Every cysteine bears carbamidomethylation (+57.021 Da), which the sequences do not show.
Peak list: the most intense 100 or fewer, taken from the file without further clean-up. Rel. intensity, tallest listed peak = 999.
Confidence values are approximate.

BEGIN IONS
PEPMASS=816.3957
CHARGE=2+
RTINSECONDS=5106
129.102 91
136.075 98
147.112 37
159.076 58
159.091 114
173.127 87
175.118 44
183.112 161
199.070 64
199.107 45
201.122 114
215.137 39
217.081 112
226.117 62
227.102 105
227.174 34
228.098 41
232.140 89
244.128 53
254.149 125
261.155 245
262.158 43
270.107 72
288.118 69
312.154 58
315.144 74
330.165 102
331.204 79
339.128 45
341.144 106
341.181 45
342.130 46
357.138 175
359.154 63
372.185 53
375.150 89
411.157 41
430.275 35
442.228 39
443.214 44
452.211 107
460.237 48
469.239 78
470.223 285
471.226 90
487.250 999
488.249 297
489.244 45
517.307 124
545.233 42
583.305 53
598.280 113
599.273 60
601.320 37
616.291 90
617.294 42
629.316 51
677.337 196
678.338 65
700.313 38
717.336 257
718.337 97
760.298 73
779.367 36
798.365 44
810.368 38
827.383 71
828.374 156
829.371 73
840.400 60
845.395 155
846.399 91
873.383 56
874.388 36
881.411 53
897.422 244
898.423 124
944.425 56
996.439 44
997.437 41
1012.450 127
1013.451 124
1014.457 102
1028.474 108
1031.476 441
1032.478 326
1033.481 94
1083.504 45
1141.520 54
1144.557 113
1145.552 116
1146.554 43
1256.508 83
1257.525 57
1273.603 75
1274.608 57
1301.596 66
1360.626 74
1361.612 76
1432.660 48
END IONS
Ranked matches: {"LSASEIWQTEPENK": "99%"}
PTMs: none | Calculated mass: 1630.7839 Da | Mass error: -4.3 ppm | Bond coverage: 11 of 13 | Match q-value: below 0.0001 | Protein: Amine oxidase (MEDL_63363, A0A8S3VA73) | Observed mass: 1630.777 Da | Order taken from the database: L1-S2, P11-E12
Peak identities: 129.102 -> y1-H2O+ | 147.112 -> y1+ | 159.076 -> internal-SA | 159.091 -> imm. W | 173.127 -> a2+ | 183.112 -> b2-H2O+ | 199.070 -> internal-SE-H2O | 199.107 -> internal-EP-CO | 201.122 -> b2+ | 217.081 -> internal-SE | 227.102 -> internal-EP | 244.128 -> y2-NH3+ | 254.149 -> b3-H2O+ | 261.155 -> y2+ | 262.158 -> y2+ isotope | 270.107 -> internal-ASE-H2O | 288.118 -> internal-ASE | 312.154 -> internal-SEI-H2O | 315.144 -> internal-WQ | 330.165 -> internal-SEI | 341.144 -> internal-PEN | 341.181 -> b4-H2O+ | 359.154 -> internal-QTE | 372.185 -> y3-H2O+ | 375.150 -> internal-SASE | 469.239 -> y4-H2O+ | 470.223 -> b5-H2O+ | 471.226 -> b5-H2O+ isotope | 487.250 -> y4+ | 488.249 -> y4+ isotope | 545.233 -> internal-WQTE | 583.305 -> b6-H2O+ | 598.280 -> y5-H2O+ | 601.320 -> b6+ | 616.291 -> y5+ | 617.294 -> y5+ isotope | 700.313 -> y6-NH3+ | 717.336 -> y6+ | 718.337 -> y6+ isotope | 827.383 -> y7-H2O+ | 828.374 -> y7-NH3+ | 829.371 -> y7-NH3+ isotope | 845.395 -> y7+ | 846.399 -> y7+ isotope | 1031.476 -> y8+ | 1032.478 -> y8+ isotope | 1033.481 -> y8+ 2nd isotope | 1144.557 -> y9+ | 1145.552 -> b10+ | 1146.554 -> b10+ isotope | 1273.603 -> y10+ | 1274.608 -> y10+ isotope | 1360.626 -> y11+

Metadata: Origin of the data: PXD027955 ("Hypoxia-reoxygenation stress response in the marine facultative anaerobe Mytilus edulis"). Source species: Mytilus edulis. Digestive gland mitochondria; Pro-Q Diamond phosphoprotein enrichment; short SDS-PAGE, in-gel reduction, alkylation, trypsin digestion, StageTip cleanup; nano-LC reversed phase ESI-MS/MS on Q Exactive Plus, label-free. Sample conditions: material: digestive gland mitochondria; extract: phosphoprotein enrichment; treatment: normoxic control. The peptides come from proteins digested with trypsin.